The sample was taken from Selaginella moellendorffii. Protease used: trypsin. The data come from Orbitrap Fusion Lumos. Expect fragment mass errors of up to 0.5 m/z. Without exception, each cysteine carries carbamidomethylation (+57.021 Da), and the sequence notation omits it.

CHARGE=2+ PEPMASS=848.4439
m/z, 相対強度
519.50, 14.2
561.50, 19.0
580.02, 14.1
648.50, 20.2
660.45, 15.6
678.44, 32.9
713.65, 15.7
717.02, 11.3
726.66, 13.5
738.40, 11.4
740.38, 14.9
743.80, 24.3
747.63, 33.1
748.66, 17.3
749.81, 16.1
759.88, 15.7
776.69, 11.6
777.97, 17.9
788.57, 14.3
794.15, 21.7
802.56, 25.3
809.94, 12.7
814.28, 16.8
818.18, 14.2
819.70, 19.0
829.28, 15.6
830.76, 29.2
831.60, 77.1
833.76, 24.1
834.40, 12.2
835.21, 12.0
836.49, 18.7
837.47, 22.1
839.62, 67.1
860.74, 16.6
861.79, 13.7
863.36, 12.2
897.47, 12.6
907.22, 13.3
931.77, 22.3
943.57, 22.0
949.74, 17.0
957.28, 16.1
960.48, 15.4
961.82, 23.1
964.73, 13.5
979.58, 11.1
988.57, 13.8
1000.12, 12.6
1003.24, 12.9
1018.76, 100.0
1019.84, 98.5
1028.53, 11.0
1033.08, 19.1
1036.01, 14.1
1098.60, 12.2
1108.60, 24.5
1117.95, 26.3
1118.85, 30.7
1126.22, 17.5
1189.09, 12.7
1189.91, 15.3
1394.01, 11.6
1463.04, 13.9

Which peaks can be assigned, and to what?
519.50: y4
561.50: b6-H2O
648.50: y5
660.45: b7-H2O
678.44: b7
747.63: y6
748.66: y6 isotope
836.49: b9
839.62: precursor-H2O++
860.74: y7
949.74: b10
961.82: y8
1018.76: y9
1117.95: y10
1463.04: b14

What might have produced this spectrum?
MATGFAVGTLVEWVSK
ID confidence: secure
Lower-ranked matches: nothing close

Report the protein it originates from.
Cytosol aminopeptidase domain-containing protein (SELMODRAFT_140664, D8QS91), residues 518 to 533 (other genes whose proteins hold it: 3).

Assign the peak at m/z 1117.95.
At m/z 1117.95: y10, corresponding to the last 10 residues (VGTLVEWVSK), charge 1+.

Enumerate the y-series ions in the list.
y4, y5, y6, y7, y8, y9 and y10.

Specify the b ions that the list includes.
b7, b9, b10 and b14.